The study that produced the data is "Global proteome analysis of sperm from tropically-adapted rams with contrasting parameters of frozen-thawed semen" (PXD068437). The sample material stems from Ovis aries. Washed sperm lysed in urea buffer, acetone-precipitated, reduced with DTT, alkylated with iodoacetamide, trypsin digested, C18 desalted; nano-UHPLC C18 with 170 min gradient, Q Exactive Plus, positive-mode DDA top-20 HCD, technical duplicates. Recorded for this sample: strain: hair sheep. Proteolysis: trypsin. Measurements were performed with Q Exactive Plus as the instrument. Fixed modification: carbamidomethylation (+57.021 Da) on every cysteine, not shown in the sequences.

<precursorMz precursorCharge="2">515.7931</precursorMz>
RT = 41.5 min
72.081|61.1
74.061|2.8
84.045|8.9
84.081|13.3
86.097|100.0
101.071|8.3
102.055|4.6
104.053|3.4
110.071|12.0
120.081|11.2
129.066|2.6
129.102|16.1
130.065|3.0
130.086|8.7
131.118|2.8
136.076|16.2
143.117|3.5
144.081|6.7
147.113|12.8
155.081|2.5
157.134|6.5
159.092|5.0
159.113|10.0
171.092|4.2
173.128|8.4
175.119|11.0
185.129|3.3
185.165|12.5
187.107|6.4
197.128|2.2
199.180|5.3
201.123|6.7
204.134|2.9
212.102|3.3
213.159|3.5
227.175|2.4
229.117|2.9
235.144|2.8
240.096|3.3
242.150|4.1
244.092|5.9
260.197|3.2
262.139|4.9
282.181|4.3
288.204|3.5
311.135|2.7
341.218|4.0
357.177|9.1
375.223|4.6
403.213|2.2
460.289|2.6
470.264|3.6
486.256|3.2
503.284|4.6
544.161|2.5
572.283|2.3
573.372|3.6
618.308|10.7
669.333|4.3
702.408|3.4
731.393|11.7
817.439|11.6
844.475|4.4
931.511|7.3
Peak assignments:
- 72.08: imm. V
- 84.05: imm. Q-NH3
- 84.08: imm. K-NH3
- 86.10: imm. L/I
- 101.07: imm. Q
- 129.10: y1-H2O
- 130.09: y1-NH3
- 147.11: y1
- 159.11: a2
- 173.13: internal SI-CO
- 187.11: b2
- 199.18: internal II-CO
- 201.12: internal SI
- 227.18: internal II
- 229.12: internal ID
- 242.15: internal QI
- 244.09: internal DQ
- 262.14: y2
- 282.18: b3-H2O
- 357.18: internal IDQ
- 375.22: y3
- 470.26: internal IIDQ
- 486.26: y4-NH3
- 503.28: y4
- 618.31: y5
- 731.39: y6
- 844.48: y7
- 931.51: y8
ID: VSIIDQIDK (0.99)
Modifications: none
Calculated monoisotopic mass: 1029.5706 Da
Precursor error: +1.0 ppm
Matched intensity: 66%
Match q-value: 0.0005
Order not fixed by the main ion series: none